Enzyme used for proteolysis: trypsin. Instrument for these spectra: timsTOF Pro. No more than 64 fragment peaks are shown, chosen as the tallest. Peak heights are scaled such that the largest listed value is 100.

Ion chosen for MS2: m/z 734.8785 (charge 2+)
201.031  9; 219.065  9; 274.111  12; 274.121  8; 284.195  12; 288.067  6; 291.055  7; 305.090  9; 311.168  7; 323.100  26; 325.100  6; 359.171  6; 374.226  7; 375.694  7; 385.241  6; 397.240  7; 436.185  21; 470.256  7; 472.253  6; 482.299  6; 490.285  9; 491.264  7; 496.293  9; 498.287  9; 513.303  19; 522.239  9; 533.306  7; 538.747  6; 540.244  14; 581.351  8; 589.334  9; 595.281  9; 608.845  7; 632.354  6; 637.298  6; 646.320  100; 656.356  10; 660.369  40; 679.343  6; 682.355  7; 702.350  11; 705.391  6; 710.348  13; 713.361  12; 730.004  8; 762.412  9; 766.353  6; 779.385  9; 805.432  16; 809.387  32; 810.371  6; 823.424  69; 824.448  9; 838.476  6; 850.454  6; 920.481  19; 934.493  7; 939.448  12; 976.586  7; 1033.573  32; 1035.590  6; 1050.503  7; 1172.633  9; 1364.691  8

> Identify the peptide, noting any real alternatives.
AVLTGAFYPILC[+57.0215]GS, confident, 99%

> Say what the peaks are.
274.121 internal LC[+57.0215], 284.195 b(3), 305.090 y(3)-H2O, 323.100 y(3), 385.241 b(4), 436.185 y(4), 513.303 b(6), 646.320 y(6), 660.369 b(7), 805.432 b(8)-H2O, 809.387 y(7), 823.424 b(8), 920.481 b(9), 1033.573 b(10)

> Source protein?
Elongation factor G (fusA, B8H414), residues 248 to 261.

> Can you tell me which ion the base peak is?
Ion y(6) is the peak at m/z 646.320: the last 6 residues (PILCGS), charge 1+.

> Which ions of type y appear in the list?
y3, y4, y6 and y7.

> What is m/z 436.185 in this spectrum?
Identity of m/z 436.185: y(4) - the last 4 residues (LCGS), charge 1+.